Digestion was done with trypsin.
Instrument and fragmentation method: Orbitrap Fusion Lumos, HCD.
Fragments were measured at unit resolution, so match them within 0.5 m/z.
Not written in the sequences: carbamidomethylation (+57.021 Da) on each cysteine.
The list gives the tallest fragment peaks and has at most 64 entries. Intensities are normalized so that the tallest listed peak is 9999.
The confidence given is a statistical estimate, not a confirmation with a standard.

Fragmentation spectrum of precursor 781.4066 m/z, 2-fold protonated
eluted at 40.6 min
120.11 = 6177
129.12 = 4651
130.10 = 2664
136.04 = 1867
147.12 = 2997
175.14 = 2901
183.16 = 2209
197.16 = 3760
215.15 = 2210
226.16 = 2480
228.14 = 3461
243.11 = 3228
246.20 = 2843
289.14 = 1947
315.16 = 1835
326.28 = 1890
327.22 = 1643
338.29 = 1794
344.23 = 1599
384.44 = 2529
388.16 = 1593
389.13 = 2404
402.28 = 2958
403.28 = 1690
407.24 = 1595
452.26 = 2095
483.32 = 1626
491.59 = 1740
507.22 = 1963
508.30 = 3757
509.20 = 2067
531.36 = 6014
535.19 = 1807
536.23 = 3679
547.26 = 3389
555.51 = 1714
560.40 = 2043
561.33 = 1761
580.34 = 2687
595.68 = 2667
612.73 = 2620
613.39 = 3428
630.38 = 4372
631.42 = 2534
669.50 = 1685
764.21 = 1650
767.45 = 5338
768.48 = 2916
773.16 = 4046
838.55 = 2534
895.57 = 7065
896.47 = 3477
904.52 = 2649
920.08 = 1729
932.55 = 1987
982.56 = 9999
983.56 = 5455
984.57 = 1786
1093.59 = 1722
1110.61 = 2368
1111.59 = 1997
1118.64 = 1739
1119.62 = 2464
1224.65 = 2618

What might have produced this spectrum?
[Gln->pyro-Glu]-QIINQSGAHVELNR
Probability: 99%
Lower-ranked matches: n/a

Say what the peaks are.
| m/z | ion |
|---|---|
| 982.56 | y9 |
| 895.57 | y8 |
| 531.36 | y4 |
| 983.56 | y9 M+1 |
| 767.45 | y6 |
| 630.38 | y5 |
| 197.16 | a2 |
| 896.47 | y8 M+1 |
| 402.28 | y3 |
| 768.48 | y6 M+1 |
| 175.14 | y1 |
| 580.34 | b5 |
| 904.52 | a9 |
| 1224.65 | y11 |
| 838.55 | y7 |
| 1110.61 | y10 |
| 452.26 | b4 |
| 1111.59 | y10 M+1 |
| 932.55 | b9 |
| 289.14 | y2 |
| 338.29 | b3 |
| 1093.59 | y10-17 |
| 669.50 | y12^2 |

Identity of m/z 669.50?
The peak at m/z 669.50 is assigned to y12^2, which represents the last 12 residues (INQSGAHVELNR), charge 2+.